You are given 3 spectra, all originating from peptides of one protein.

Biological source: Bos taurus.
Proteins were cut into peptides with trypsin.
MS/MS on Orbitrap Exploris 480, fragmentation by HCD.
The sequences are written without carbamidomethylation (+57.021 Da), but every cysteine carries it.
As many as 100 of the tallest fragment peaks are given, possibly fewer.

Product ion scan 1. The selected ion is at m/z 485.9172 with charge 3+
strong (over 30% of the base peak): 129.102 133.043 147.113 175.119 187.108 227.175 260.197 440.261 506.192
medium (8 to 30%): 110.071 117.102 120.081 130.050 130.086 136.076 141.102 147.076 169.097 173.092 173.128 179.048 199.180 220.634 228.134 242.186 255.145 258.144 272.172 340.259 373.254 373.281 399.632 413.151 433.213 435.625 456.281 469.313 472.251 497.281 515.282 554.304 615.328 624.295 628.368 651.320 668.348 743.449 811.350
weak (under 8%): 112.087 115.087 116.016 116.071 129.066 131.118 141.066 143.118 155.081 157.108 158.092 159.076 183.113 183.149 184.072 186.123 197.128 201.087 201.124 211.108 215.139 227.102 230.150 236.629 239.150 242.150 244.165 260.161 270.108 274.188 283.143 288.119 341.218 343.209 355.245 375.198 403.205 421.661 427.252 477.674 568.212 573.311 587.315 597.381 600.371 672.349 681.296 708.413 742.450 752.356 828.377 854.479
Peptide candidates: {"KVGTEICNGGPAPR": "99%"}
Interpreted peaks:
y1 175.119
y2 272.172
y3 343.209
y4 440.261
y4^2 220.634
y5 497.281
y6 554.304
y7 668.348
y8 828.377
b5 515.282
b5^2 258.144
b6 628.368
y1-H2O 157.108
y1-NH3 158.092
y2-NH3 255.145
y7-NH3 651.320
y8-NH3 811.350
a6 600.371
Imm-R-NH3 112.087
Imm-C(cam) 133.043

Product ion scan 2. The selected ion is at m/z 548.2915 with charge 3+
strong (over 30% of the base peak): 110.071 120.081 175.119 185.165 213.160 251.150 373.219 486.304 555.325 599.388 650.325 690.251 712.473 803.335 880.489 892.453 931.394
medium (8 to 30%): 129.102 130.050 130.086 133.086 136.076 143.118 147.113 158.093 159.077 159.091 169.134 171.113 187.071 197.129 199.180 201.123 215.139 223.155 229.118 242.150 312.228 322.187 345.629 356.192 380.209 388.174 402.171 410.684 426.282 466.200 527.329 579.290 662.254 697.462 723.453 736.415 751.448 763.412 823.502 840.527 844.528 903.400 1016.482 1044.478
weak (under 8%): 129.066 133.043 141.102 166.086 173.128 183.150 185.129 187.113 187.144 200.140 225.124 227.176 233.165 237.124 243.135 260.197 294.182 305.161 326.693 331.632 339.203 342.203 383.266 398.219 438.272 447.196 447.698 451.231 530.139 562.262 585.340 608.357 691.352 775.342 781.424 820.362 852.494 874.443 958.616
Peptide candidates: {"CDREEIQLILPTR": "99%"}
Interpreted peaks:
y1 175.119
y3 373.219
y3^2 187.113
y4 486.304
y5 599.388
y6 712.473
y7 840.527
b5 690.251
b5^2 345.629
b6 803.335
b6^2 402.171
b7 931.394
b7^2 466.200
b8 1044.478
b9^2 579.290
y1-NH3 158.093
y3-NH3 356.192
y7-NH3 823.502
a1 133.043
a5 662.254
a6 775.342
a7 903.400
a8 1016.482
Apparently also in the isolation window: RVVAEPVELAQEFR, charge 3, m/z 548.30; its peaks: y2 322.187, b4 426.282, y3 451.231, b5 555.325, y5 650.325, b7 751.448, y6 763.412, b8 880.489, y7 892.453

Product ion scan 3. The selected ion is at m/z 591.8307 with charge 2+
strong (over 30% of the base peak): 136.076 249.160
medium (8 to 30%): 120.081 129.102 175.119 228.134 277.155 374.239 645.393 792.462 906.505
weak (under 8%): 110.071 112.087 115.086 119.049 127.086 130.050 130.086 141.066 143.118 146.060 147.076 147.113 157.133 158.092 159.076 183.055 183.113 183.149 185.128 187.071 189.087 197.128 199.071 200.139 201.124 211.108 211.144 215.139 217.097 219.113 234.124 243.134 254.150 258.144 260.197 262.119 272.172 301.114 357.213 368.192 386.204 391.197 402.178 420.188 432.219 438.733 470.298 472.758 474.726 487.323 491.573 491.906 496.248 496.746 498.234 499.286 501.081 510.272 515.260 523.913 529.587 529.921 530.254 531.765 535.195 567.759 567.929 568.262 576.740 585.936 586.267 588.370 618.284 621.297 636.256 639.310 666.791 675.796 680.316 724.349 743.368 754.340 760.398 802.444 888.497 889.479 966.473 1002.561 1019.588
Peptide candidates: {"YLNFGTLNLK": "99%"}
Interpreted peaks:
y1 147.113
y2 260.197
y3 374.239
y4 487.323
y5 588.370
y6 645.393
y7 792.462
y8 906.505
y9 1019.588
b2 277.155
b3 391.197
y1-H2O 129.102
y1-NH3 130.086
y3-NH3 357.213
y4-NH3 470.298
y8-H2O 888.497
y8-NH3 889.479
y9-NH3 1002.561
a2 249.160
internal GT-H2O 141.066
internal GT 159.076
internal TL-H2O 197.128
internal LN-CO 200.139
internal TL 215.139
internal LN 228.134
internal NF-CO 234.124
internal NF 262.119
internal GTLN 386.204
internal NFGT 420.188
Imm-F 120.081
Imm-Y 136.076

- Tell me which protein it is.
  Rod cGMP-specific 3',5'-cyclic phosphodiesterase subunit beta (PDE6B, P23439).

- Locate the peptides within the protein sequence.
  YLNFGTLNLK (212-221), CDREEIQLILPTR (458-470), KVGTEICNGGPAPR (833-846).

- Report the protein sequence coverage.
  Coverage: 37 of 853 residues, 4%.